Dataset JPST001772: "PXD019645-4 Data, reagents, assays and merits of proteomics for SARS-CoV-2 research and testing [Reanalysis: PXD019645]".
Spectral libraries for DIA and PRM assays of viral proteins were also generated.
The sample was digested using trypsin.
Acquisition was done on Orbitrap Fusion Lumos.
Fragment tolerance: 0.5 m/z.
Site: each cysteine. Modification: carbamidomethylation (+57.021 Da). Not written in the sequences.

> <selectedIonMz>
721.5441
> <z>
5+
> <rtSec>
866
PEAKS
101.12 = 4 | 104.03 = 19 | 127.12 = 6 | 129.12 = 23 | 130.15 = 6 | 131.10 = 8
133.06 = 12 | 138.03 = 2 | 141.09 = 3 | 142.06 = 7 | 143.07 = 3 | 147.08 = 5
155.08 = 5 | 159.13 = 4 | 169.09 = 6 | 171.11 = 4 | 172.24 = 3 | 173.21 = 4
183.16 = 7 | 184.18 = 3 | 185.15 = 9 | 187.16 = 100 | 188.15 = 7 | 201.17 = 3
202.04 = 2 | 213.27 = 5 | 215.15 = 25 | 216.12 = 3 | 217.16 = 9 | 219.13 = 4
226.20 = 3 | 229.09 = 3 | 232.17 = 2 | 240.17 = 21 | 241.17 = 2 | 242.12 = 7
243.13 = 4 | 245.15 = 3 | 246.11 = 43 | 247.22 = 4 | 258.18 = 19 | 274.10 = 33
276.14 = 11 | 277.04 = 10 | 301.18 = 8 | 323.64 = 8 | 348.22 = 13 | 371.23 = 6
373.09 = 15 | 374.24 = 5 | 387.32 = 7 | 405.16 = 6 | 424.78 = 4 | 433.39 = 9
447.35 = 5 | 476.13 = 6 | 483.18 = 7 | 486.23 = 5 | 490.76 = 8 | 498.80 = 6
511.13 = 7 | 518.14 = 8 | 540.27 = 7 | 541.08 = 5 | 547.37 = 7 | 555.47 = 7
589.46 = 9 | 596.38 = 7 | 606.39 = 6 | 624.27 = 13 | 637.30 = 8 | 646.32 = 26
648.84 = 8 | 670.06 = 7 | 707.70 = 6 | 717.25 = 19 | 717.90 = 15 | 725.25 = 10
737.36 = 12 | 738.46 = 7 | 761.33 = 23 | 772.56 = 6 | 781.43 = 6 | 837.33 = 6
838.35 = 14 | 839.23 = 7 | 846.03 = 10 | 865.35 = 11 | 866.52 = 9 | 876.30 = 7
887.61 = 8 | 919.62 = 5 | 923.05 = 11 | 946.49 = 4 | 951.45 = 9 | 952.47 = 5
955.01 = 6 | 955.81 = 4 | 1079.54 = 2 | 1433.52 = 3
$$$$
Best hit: DVMQNHLLQMLCLVAM(ox)EKPASTNSDDVRDEK
ID confidence: high
Elemental formula: C148H247N43O53S4
Monoisotopic mass: 3602.6837 Da
Backbone bonds with an ion: 14 of 30
Neutral mass: 3602.684 Da
Order taken from the database: D1-V2, M3-H6, M10-V14, E17-S24, R28-D29
Interpreted peaks: a2 = 187.16, y4^2 = 274.10, y5 = 646.32, b2 = 215.15, y6 = 761.33, y1-18 = 129.12, y2-18 = 258.18, Imm-M = 104.03, y3-18 = 373.09, b7 = 838.35, y2 = 276.14, y24^3 = 923.05, b6 = 725.25, y15^2 = 846.03, b8 = 951.45, y17^3 = 637.30, y5^2 = 323.64, y7 = 876.30, y4 = 547.37, b9^2 = 540.27, b7 iso1 = 839.23, b8 iso1 = 952.47, y3-18 iso1 = 374.24, y1 = 147.08, y16^2 = 919.62, b9 = 1079.54